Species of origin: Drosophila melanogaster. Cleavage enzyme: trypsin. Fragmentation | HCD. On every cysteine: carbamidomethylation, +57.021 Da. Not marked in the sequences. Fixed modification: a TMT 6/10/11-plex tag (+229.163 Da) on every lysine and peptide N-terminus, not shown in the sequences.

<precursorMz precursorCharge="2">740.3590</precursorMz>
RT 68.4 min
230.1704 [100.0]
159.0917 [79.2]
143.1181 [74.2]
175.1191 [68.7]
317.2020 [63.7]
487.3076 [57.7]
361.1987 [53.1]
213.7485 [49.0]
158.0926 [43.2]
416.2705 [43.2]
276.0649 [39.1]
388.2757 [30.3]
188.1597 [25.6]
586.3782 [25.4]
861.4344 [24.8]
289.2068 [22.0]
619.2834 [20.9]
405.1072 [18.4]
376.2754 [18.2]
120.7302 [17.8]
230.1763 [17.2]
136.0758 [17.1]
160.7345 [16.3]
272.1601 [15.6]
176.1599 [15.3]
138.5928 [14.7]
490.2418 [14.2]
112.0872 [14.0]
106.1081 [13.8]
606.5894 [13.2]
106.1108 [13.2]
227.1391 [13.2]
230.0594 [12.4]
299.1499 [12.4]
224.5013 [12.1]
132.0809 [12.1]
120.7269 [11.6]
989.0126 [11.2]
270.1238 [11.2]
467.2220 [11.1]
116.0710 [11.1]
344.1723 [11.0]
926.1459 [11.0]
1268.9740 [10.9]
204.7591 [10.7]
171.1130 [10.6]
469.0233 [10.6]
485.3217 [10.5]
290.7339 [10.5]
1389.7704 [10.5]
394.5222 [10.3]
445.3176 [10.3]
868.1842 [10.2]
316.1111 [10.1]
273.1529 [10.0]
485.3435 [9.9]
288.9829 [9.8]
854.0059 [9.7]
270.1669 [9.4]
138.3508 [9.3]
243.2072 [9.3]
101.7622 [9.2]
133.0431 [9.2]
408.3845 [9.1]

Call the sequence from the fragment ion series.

The neutral mass of the precursor (m/z 740.3590, 2+) is 1478.703 Da.

In the y series, reading runs from the C-terminus and begins at water plus a proton (19.018):
y1 175.1191: +156.1013 = R
y2 361.1987: +186.0796 = W
y3 490.2418: +129.0431 = E
y4 619.2834: +129.0416 = E
Between the last y ion and the whole peptide (MH+): 860.43 = unidentified residues

Series: b; read from: N-terminus; start: a proton (1.007):
b1 317.2020: +316.1947 = S with the terminal +229.16
b2 416.2705: +99.0685 = V
b3 487.3076: +71.0371 = A
b4 586.3782: +99.0706 = V
b6 861.4344: +275.0562 = a gap, perhaps C(+57.02) + D

From these steps alone: SVAV<gap 275.0562>EEWR.

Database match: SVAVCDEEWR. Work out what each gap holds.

C[Carbamidomethyl]D accounts for the 275.0562 gap (calc. 275.058).
Calculated mass 1478.703 Da; observed 1478.703 Da.

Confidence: secure, 99%
Interpreted peaks: 230.17 (cleaved tag) | 159.09 (immonium W) | 143.12 (int VA-CO) | 175.12 (y1) | 317.20 (b1) | 487.31 (b3) | 361.20 (y2) | 158.09 (y1-NH3) | 416.27 (b2) | 276.06 (int CD) | 388.28 (a2) | 586.38 (b4) | 861.43 (b6) | 289.21 (a1) | 619.28 (y4) | 405.11 (int CDE) | 490.24 (y3) | 112.09 (immonium R-NH3) | 344.17 (y2-NH3) | 171.11 (int VA) | 133.04 (immonium C(cam))